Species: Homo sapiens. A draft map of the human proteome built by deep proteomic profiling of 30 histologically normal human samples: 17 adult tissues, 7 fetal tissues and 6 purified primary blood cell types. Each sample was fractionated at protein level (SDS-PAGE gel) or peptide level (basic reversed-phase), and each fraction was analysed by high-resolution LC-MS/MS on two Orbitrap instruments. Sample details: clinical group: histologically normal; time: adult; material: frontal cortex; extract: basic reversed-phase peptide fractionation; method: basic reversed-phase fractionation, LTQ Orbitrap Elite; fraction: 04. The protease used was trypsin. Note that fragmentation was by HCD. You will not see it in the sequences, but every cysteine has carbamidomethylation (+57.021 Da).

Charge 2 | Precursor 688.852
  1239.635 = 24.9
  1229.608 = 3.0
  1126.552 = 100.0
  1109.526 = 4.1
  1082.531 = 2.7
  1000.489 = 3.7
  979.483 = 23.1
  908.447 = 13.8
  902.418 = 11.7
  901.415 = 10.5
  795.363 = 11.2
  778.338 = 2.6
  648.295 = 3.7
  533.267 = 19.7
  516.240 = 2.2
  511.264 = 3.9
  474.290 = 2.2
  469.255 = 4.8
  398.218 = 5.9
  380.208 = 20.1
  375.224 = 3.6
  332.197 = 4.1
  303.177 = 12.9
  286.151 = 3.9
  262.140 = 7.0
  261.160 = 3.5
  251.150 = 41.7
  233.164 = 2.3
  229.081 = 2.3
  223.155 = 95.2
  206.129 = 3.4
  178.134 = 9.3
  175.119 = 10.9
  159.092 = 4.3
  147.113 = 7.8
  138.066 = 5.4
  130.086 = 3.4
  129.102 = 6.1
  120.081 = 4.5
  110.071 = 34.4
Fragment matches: 175.12: y1; 303.18: y2; 533.27: y4; 648.30: y5; 795.36: y6; 908.45: y7; 979.48: y8; 1126.55: y9; 1239.64: y10; 251.15: b2; 398.22: b3; 469.26: b4; 286.15: y2-17; 516.24: y4-17; 778.34: y6-17; 1109.53: y9-17; 380.21: b3-18; 223.16: a2; 233.16: internal IF-28; 261.16: internal IF; 332.20: internal IFA; 110.07: immonium H; 120.08: immonium F
Match: HIFALFN[+0.9840]TEQR
Match probability: 99%
Other candidates: nothing close
Modifications: deamidation on N7
Calculated mass: 1375.6884 Da
Intensity explained: 83%
Neutral mass: 1375.689 Da
Order not shown by the fragments: T8-E9